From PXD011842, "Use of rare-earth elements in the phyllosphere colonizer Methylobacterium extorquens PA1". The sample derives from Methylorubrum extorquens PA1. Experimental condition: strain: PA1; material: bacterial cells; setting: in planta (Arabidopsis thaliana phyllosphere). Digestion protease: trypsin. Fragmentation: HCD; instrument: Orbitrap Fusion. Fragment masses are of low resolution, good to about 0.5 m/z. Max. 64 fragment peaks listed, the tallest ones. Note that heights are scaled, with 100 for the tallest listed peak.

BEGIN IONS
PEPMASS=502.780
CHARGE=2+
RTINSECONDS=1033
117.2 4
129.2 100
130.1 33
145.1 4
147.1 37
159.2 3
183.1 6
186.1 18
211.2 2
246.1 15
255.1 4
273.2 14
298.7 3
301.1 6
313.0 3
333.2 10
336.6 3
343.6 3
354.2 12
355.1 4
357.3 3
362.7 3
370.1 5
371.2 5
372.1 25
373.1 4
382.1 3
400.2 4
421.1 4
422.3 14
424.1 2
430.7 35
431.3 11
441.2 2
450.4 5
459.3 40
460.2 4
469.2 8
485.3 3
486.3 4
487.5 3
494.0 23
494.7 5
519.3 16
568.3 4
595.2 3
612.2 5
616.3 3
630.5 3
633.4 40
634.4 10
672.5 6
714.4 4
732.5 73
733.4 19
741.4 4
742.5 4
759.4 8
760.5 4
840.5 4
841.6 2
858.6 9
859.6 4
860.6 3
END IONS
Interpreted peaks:
147.1: y1 +K
246.1: y2 +V
333.2: y3 +S
519.3: y4 +W
633.4: y5 +N
732.5: y6 +V
430.7: y7^2 +K
459.3: y8^2 +G
145.1: b2 +SG
273.2: b3 +K
372.1: b4 +V
486.3: b5 +N
672.5: b6 +W
759.4: b7 +S
858.6: b8 +V
129.2: y1-H2O
616.3: y5-NH3
714.4: y6-H2O
255.1: b3-H2O
354.2: b4-H2O
469.2: b5-NH3
741.4: b7-H2O
742.5: b7-NH3
840.5: b8-H2O
117.2: a2
494.0: precursor-H2O^2
159.2: imm(W)
373.1: b4+i
634.4: y5+i
733.4: y6+i
760.5: b7+i
841.6: b8-H2O+i
859.6: b8+i
Ranking:
* SGKVNWSVK | 99%
Mods: none
Calculated monoisotopic mass: 1003.5451 Da
Backbone bonds with an ion: 8 of 8
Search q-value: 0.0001
Measured neutral mass: 1003.545 Da
Residues whose order the peaks leave open: none